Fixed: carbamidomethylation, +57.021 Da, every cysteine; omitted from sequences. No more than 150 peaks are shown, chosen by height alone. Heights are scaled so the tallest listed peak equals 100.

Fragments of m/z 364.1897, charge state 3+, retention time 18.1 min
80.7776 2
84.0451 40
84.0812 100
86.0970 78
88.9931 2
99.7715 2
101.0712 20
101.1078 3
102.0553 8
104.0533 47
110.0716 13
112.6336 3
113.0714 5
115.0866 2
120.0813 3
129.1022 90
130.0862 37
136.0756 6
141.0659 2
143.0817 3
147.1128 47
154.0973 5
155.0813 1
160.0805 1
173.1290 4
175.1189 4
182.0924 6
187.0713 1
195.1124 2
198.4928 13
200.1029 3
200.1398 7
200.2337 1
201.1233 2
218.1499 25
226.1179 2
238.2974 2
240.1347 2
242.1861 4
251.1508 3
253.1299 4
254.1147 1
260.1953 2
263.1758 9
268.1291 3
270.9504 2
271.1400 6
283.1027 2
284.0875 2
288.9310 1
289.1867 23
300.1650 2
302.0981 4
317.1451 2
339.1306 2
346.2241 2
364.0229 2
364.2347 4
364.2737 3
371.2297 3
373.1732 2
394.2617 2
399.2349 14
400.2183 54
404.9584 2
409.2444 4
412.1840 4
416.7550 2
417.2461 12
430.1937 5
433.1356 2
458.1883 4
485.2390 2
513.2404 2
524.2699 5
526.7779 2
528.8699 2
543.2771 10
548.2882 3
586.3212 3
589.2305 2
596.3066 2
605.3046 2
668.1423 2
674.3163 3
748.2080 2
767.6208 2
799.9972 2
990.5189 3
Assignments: y1 +K = 147.1128; y2 +A = 218.1499; y3 +A = 289.1867; y4 +Q = 417.2461; y5 +M = 548.2882; y6 +G = 605.3046; b2 +LK = 242.1861; b3 +E = 371.2297; b5 +DG = 543.2771; b6 +M = 674.3163; y1-18 = 129.1022; y1-17 = 130.0862; y2-18 = 200.1398; y2-17 = 201.1233; y4-18 = 399.2349; y4-17 = 400.2183; int AA-28 = 115.0866; int AA = 143.0817; int QA = 200.1029; int QAA = 271.1400; int EDG-18 = 284.0875; int EDG = 302.0981; int KED = 373.1732; int KEDG = 430.1937; int EDGM = 433.1356; imm. E-18 = 84.0451; imm. K-17 = 84.0812; imm. L/I = 86.0970; imm. Q = 101.0712; imm. K = 101.1078; imm. E = 102.0553; imm. M = 104.0533
Assignment: LKEDGMQAAK
Probability: 0.99
Mass error: -1.4 ppm
Protein match: Putative trimeric G-protein alpha o subunit (A0A3Q0KCR4)
Protein positions: 23-32
Species: Schistosoma mansoni
Order taken from the database: L1-K2

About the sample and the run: The sample originates from Schistosoma mansoni. Digestion: trypsin.